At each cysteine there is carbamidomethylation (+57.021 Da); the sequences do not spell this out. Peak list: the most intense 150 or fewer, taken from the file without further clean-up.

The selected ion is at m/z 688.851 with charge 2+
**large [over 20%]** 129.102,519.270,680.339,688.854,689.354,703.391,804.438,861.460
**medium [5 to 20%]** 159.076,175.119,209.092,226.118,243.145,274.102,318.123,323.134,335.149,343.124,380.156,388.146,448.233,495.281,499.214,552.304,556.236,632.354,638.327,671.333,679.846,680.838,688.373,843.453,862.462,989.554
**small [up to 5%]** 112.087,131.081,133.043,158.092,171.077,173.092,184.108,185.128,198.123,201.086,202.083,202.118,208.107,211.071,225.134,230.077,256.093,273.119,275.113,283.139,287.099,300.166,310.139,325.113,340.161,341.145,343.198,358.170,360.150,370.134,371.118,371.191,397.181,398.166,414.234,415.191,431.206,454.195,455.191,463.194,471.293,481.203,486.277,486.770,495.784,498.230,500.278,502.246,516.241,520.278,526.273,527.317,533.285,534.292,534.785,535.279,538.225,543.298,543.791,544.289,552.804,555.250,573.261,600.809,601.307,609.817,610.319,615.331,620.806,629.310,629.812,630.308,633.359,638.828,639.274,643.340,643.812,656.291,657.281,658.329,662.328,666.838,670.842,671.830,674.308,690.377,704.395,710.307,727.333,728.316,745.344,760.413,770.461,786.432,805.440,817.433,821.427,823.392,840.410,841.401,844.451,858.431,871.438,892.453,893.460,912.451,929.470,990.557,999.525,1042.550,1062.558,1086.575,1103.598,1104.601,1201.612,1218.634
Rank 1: TGDNKGTAIAICR
Est. probability: 99%
Molecular formula: C55H97N19O20S
Calculated monoisotopic mass: 1375.6878 Da
Cleavages seen: 12 of 12
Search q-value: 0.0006
Protein match: Sarcoplasmic/endoplasmic reticulum calcium ATPase 1 (Atp2a1, Q8R429)
Position in protein: 625-637
Taxon: Mus musculus
Peptide ends: one end was not made by the enzyme
Order not shown by the fragments: none
Peak assignments:
861.460,y8
688.854,p(2+)
689.354,p(2+) isotope
804.438,y7
519.270,y4
680.339,p-NH3(2+)
703.391,y6
862.462,y8 isotope
632.354,y5
989.554,y9
274.102,b3
679.846,p-H2O(2+)
175.119,y1
335.149,y2
552.304,y10(2+)
495.281,y9(2+)
388.146,b4
843.453,y8-H2O
499.214,b5-NH3
318.123,y2-NH3
159.076,b2
680.838,p-NH3(2+) isotope
448.233,y3
243.145,NK internal
556.236,b6-NH3
638.327,y12(2+)
573.261,b6
516.241,b5
805.440,y7 isotope
704.395,y6 isotope
844.451,y8-H2O isotope
543.791,y10-NH3(2+)
609.817,y11(2+)
1103.598,y10
552.804,y10(2+) isotope
555.250,b6-H2O
230.077,DN internal
371.118,b4-NH3
360.150,a4
990.557,y9 isotope
520.278,y4 isotope
431.206,y3-NH3
287.099,GDN internal
674.308,b7
745.344,b8
633.359,y5 isotope
131.081,a2
929.470,b10
543.298,y10-H2O(2+)
498.230,b5-H2O
858.431,b9
601.307,y11-NH3(2+)
495.784,y9(2+) isotope
256.093,b3-H2O
370.134,b4-H2O
158.092,y1-NH3
629.812,y12-NH3(2+)
638.828,y12(2+) isotope
502.246,y4-NH3
486.277,y9-H2O(2+)
786.432,y7-H2O
728.316,b8-NH3
486.770,y9-NH3(2+)
657.281,b7-NH3
1042.550,b11
1086.575,y10-NH3
202.083,DN-CO internal
1218.634,y11
358.170,DNK internal
610.319,y11(2+) isotope
727.333,b8-H2O
112.087,Imm-R-NH3
133.043,Imm-C(cam)
841.401,b9-NH3
415.191,GDNK internal
600.809,y11-H2O(2+)
300.166,NKG internal
544.289,y10-NH3(2+) isotope
615.331,y5-NH3
1104.601,y10 isotope
343.198,GTAI internal
185.128,AI internal
173.092,TA internal

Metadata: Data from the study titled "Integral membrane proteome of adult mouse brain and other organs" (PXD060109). Source species: Mus musculus. Sample details: genotype: wild type; material: skeletal muscle; extract: integral membrane fraction (carbonate-extracted); time: adult. The proteins underwent trypsin digestion.